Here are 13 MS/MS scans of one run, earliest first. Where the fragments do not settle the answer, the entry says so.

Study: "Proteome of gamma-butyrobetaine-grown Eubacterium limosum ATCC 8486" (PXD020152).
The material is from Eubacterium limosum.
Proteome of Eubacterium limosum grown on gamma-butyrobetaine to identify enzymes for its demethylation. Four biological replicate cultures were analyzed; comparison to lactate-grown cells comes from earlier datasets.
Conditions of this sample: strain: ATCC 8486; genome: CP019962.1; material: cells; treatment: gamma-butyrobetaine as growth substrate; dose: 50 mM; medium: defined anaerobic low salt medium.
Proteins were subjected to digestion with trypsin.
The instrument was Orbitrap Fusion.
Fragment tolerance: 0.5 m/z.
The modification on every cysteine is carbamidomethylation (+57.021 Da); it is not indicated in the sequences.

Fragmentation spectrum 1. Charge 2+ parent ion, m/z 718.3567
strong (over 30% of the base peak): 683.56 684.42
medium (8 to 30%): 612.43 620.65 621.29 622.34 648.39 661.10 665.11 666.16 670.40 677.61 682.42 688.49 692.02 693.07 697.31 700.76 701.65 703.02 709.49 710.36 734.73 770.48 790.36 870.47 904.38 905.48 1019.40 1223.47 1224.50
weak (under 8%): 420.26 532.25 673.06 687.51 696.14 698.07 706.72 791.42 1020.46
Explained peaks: 420.26 = y4 | 790.36 = y8 | 904.38 = y9 +N | 1019.40 = y10 +D | 1223.47 = y12 +GF | 612.43 = y12^2 | 532.25 = b5 | 709.49 = parent-H2O^2 | 791.42 = y8 13C | 1020.46 = y10 13C | 1224.50 = y12 13C
Peptide call: VIGFDNPAN[+0.9840]SSVSK (prob. 80%); alternatively VIGFDN[+0.9840]PANSSVSK (prob. 5%)
These differ only in where the modification sits.

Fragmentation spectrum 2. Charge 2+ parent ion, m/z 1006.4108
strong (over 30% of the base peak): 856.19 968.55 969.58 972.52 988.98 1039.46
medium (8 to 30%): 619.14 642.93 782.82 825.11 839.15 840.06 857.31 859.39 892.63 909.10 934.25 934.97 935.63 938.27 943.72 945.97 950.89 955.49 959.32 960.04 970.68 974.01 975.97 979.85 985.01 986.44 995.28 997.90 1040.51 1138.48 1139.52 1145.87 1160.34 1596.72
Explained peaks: 619.14 = y5 | 968.55 = y8 +DYA | 1039.46 = y9 +A | 1138.48 = y10 +V | 1596.72 = y14 | 955.49 = b9-H2O | 856.19 = y15^2 or b8-H2O | 969.58 = y8 13C | 1040.51 = y9 13C | 1139.52 = y10 13C
Peptide call: EGDNDEN[+0.9840]VVADYADQNSR (prob. 45%); alternatively EGDN[+0.9840]DENVVADYADQNSR (prob. 25%)
These differ only in where the modification sits.

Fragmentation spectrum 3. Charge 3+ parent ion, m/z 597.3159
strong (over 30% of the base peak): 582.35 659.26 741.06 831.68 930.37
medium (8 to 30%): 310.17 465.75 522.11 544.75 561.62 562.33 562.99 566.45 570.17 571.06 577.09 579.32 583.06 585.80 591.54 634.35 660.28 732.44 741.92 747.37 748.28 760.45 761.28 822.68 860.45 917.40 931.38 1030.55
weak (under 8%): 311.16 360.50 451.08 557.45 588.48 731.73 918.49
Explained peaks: 310.17 = y2 +YK | 562.33 = y4 +HN[+0.9840] | 659.26 = y5 +P | 760.45 = y6 +T | 930.37 = y8 +GI | 465.75 = y8^2 | 579.32 = y10^2 +IL | 831.68 = y14^2 | 634.35 = b5 | 747.37 = b6 +I | 860.45 = b7 +L | 917.40 = b8 +G | 1030.55 = b9 +I | 566.45 = b10^2 +T | 741.06 = b13^2 +PHN[+0.9840] | 557.45 = b10-H2O^2 | 731.73 = b13-H2O^2 | 822.68 = b14^2 or y14-H2O^2 | 591.54 = parent-H2O^3 | 660.28 = y5 13C | 748.28 = b6 13C | 761.28 = y6 13C | 918.49 = b8 13C | 931.38 = y8 13C
Peptide call: KPMYNILGITPHN[+0.9840]YK (prob. 98%)
Molecular formula: C83H128N20O22S
Order not shown by the fragments: P2-N5, H12-N13, Y14-K15

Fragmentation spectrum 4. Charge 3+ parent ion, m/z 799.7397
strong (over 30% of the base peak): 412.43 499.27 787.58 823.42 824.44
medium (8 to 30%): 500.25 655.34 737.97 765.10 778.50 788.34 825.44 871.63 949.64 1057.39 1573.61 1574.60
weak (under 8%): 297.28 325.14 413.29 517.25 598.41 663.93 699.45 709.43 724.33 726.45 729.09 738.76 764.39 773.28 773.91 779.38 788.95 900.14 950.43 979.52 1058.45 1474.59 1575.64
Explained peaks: 499.27 = y5 | 598.41 = y6 +V | 655.34 = y7 +G | 726.45 = y8 +A | 823.42 = y9 +P | 412.43 = y9^2 | 979.52 = y11 +GV | 699.45 = b8 | 1057.39 = b12 | 1474.59 = b16 | 737.97 = b16^2 | 1573.61 = b17 +V | 787.58 = b17^2 | 871.63 = b19^2 +PA | 900.14 = b20^2 +G | 949.64 = b21^2 +V | 778.50 = b17-H2O^2 | 500.25 = y5 13C | 824.44 = y9 13C | 1058.45 = b12 13C | 1574.60 = b17 13C
Peptide call: GAGVQGTQN[+0.9840]GSVSCIGVPAGVPGGIR as its M+1 isotope (prob. 90%)
Molecular formula: C99H166N32O35S
Order not shown by the fragments: G1-Q8, N9-V12, S13-I15, P22-R26

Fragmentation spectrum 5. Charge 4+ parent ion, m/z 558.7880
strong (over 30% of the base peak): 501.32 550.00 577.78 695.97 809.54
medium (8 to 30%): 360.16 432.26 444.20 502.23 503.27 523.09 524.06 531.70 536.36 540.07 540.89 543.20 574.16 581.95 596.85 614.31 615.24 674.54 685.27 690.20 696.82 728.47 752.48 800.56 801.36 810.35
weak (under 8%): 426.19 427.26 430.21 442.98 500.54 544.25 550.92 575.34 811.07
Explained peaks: 444.20 = y4 | 501.32 = y5 +G | 614.31 = y6 +I | 728.47 = y7 +N | 674.54 = y12^2 | 685.27 = b6 | 442.98 = b9^2 +AGA | 500.54 = b10^2 +D | 581.95 = b11^2 +Y | 695.97 = b13^2 +LD | 752.48 = b14^2 +L | 809.54 = b15^2 +N | 426.19 = y4-H2O | 800.56 = b15-H2O^2 | 502.23 = y5 13C | 615.24 = y6 13C
Peptide call: AKEQLDAGADYLDLNIGPAEK as its M+1 isotope (prob. 90%)
Molecular formula: C97H155N25O35
Order not shown by the fragments: A1-D6, A7-A9, L12-D13, P18-K21

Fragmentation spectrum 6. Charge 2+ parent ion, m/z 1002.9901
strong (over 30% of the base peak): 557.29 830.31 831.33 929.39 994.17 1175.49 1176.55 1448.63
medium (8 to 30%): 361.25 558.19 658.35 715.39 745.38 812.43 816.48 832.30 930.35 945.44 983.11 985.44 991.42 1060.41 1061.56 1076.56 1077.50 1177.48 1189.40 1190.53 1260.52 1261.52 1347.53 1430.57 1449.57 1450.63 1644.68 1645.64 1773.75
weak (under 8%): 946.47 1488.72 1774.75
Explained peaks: 557.29 = y5 | 658.35 = y6 +T | 715.39 = y7 +G | 830.31 = y8 +N[+0.9840] | 929.39 = y9 +V | 1060.41 = y10 +M | 1189.40 = y11 +E | 1260.52 = y12 +A | 1488.72 = y14 +DI | 745.38 = b8 | 816.48 = b9 +A | 945.44 = b10 +E | 1076.56 = b11 +M | 1175.49 = b12 +V | 1347.53 = b14 +N[+0.9840]G | 1448.63 = b15 +T | 1644.68 = b17 +PV | 1773.75 = b18 +E | 1430.57 = b15-H2O | 361.25 = y3 or a4 | 994.17 = parent-H2O^2 | 558.19 = y5 13C | 831.33 = y8 13C | 930.35 = y9 13C | 946.47 = b10 13C | 1061.56 = y10 13C | 1077.50 = b11 13C | 1176.55 = b12 13C | 1190.53 = y11 13C | 1261.52 = y12 13C | 1449.57 = b15 13C | 1645.64 = b17 13C | 1774.75 = b18 13C
Peptide call: AFVAGADIAEMVN[+0.9840]GTPVEGR (prob. 99%)
Molecular formula: C86H137N23O30S
Order not shown by the fragments: A1-A6, D7-I8, P16-V17, G19-R20

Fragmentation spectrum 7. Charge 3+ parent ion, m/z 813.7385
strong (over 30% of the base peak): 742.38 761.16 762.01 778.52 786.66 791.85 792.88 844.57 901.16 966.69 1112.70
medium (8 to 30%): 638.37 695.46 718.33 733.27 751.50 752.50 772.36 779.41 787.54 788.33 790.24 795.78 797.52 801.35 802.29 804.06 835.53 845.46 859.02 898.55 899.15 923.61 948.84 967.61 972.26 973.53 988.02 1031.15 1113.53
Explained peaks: 718.33 = y6 | 695.46 = y12^2 | 844.57 = y15^2 +GQI | 901.16 = y16^2 +I | 966.69 = y17^2 +M | 1112.70 = y19^2 +YE | 742.38 = y19^3 | 751.50 = b6 | 733.27 = b6-H2O | 638.37 = b5 or y11^2 | 752.50 = b6 13C
Peptide call: LTYEMIGQINSHM[+15.9949]SVLEDITK as its M+1 isotope (prob. 90%)
Molecular formula: C105H172N26O36S2
Order not shown by the fragments: L1-T2, Y3-E4, G7-I9, N10-V15, L16-K21

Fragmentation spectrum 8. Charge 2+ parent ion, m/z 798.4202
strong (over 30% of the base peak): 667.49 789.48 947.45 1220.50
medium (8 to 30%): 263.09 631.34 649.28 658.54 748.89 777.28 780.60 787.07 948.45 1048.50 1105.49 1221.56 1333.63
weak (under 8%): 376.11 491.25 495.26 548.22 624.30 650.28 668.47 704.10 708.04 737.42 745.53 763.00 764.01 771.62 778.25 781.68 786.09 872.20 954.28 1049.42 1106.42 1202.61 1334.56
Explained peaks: 495.26 = y4 | 624.30 = y5 +E | 737.42 = y6 +L | 947.45 = y8 +PL | 1048.50 = y9 +T | 1105.49 = y10 +G | 1220.50 = y11 +N[+0.9840] | 1333.63 = y12 +L | 667.49 = y12^2 | 748.89 = y13^2 +Y | 263.09 = b2 +VY | 376.11 = b3 +L | 491.25 = b4 +N[+0.9840] | 548.22 = b5 +G | 649.28 = b6 +T | 1202.61 = y11-H2O | 658.54 = y12-H2O^2 | 631.34 = b6-H2O | 789.48 = parent-H2O^2 | 650.28 = b6 13C | 948.45 = y8 13C | 1049.42 = y9 13C | 1106.42 = y10 13C | 1221.56 = y11 13C | 1334.56 = y12 13C
Peptide call: VYLN[+0.9840]GTPLLENSFK (prob. 99%)
Molecular formula: C74H114N16O23
Order not shown by the fragments: P7-L8, N11-K14

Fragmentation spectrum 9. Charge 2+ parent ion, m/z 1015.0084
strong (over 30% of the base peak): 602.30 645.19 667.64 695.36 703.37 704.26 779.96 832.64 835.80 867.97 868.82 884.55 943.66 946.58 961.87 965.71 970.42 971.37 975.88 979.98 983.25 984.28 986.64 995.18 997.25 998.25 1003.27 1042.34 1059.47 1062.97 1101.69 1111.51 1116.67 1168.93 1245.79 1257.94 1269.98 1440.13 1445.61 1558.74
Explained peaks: 602.30 = y6 | 703.37 = y7 +T | 832.64 = y8 +E | 946.58 = y9 +N | 1059.47 = y10 +L | 1116.67 = y11 +G | 1245.79 = y12 +E | 1445.61 = y14 +EA | 1558.74 = y15 +I | 779.96 = y15^2 | 970.42 = b9 | 971.37 = b9 13C
Peptide call: EDLIIEAEGLNETN[+0.9840]GAALR (prob. 90%)
Molecular formula: C85H141N23O34
Order not shown by the fragments: E1-I4, E6-A7, N14-R19

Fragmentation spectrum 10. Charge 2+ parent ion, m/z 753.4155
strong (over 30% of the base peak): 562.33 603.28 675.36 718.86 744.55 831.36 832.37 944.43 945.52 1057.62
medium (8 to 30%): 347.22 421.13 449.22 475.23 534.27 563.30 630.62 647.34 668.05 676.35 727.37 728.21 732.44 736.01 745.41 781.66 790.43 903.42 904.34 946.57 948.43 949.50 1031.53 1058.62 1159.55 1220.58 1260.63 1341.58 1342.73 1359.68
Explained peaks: 347.22 = y3 +TVK | 475.23 = y4 +Q | 603.28 = y5 +Q | 831.36 = y7 +DL | 944.43 = y8 +I | 1057.62 = y9 +I | 1220.58 = y10 +Y | 449.22 = b4 | 562.33 = b5 +I | 675.36 = b6 +I | 790.43 = b7 +D | 903.42 = b8 +L | 1031.53 = b9 +Q | 1159.55 = b10 +Q | 1260.63 = b11 +T | 1359.68 = b12 +V | 1341.58 = b12-H2O | 421.13 = a4 | 534.27 = a5 | 647.34 = a6 | 744.55 = parent-H2O^2 | 563.30 = b5 13C | 676.35 = b6 13C | 832.37 = y7 13C | 904.34 = b8 13C | 945.52 = y8 13C | 1058.62 = y9 13C | 1342.73 = b12-H2O 13C
Peptide call: N[+0.9840]GIYIIDLQQTVK (prob. 95%)
Molecular formula: C68H112N16O22
Order not shown by the fragments: N1-I3

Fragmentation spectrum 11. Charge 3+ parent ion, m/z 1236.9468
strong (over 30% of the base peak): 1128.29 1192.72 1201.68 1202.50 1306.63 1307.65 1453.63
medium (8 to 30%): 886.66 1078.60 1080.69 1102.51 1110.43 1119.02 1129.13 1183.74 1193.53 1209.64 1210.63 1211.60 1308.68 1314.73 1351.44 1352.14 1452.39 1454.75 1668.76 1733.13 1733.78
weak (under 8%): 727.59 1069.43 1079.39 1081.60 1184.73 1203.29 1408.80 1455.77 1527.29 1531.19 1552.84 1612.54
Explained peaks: 1080.69 = y10 | 1209.64 = y11 +E | 1306.63 = y12 +P | 1552.84 = y14 +VF | 1351.44 = y24^2 | 1408.80 = y25^2 +D | 1452.39 = y26^2 +S | 1078.60 = b20^2 | 1201.68 = b22^2 +VF | 1314.73 = b24^2 +PE | 1668.76 = b31^2 | 1733.13 = b32^2 +E | 1069.43 = b20-H2O^2 | 1119.02 = b21-H2O^2 or y20-H2O^2 | 1128.29 = y20^2 or b21^2 | 1453.63 = b14 or y13 | 1081.60 = y10 13C | 1307.65 = y12 13C
Peptide call: DTTTGDTLSDPDHPIILESM[+15.9949]VFPEPVIDVAIEPK as its M+1 isotope (prob. 85%)
Molecular formula: C164H259N37O58S
Order not shown by the fragments: D1-L8, P11-M20, V21-F22, P25-I31, P33-K34

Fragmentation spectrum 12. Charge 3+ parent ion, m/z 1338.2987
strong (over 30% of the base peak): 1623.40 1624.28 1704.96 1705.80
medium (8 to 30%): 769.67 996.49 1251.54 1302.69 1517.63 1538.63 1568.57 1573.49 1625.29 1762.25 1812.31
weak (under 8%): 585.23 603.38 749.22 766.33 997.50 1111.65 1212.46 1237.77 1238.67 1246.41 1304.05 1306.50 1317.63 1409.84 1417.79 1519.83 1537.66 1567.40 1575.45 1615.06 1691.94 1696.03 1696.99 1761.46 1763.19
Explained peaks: 1111.65 = y9 | 1212.46 = y10 +T | 1537.66 = y13 +PDL | 769.67 = y13^2 | 996.49 = y17^2 | 1417.79 = y25^2 | 1517.63 = y27^2 +SI | 1575.45 = y28^2 +D | 1623.40 = y29^2 +P | 1704.96 = y30^2 +Y | 1762.25 = y31^2 +L | 1812.31 = y32^2 +T | 1251.54 = y33^3 +Q | 603.38 = b5 | 766.33 = b6 +Y | 585.23 = b5-H2O | 749.22 = b6-NH3
Peptide call: IFQTLYPDSIYGEESGGYPEN[+0.9840]IPDLTFEDFAAFHK as its M+1 isotope (prob. 60%); alternatively IFQTLYPDSIYGEESGGYPENIPDLTFEDFAAFHK as its M+2 isotope (prob. 30%)
Deamidation and a 13C precursor both add about 1 Da.

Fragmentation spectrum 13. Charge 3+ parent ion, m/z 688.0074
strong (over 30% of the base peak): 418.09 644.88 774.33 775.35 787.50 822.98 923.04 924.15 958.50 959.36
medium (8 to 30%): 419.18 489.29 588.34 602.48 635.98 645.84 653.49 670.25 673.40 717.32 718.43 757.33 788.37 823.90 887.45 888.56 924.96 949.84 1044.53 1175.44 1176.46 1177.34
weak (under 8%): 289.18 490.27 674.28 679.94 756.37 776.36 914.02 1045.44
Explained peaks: 289.18 = y3 +AAK | 418.09 = y4 +E | 489.29 = y5 +A | 717.32 = y7 +DL | 774.33 = y8 +G | 887.45 = y9 +L | 653.49 = y13^2 | 757.33 = b8 | 1044.53 = b11 +TAD | 1175.44 = b12 +M | 588.34 = b12^2 | 644.88 = b13^2 +L | 673.40 = b14^2 +G | 787.50 = b16^2 +DL | 822.98 = b17^2 +A | 923.04 = b19^2 +EA | 958.50 = b20^2 +A | 756.37 = y8-H2O | 679.94 = y14-H2O^2 | 635.98 = b13-H2O^2 | 914.02 = b19-H2O^2 | 602.48 = y6 or y12^2 | 419.18 = y4 13C | 490.27 = y5 13C | 718.43 = y7 13C | 775.35 = y8 13C | 888.56 = y9 13C | 1045.44 = b11 13C | 1176.46 = b12 13C
Peptide call: TLN[+0.9840]DVAAATADMLGDLAEAAK (prob. 85%)
Molecular formula: C86H144N22O34S
Order not shown by the fragments: T1-A8, T9-D11, D15-L16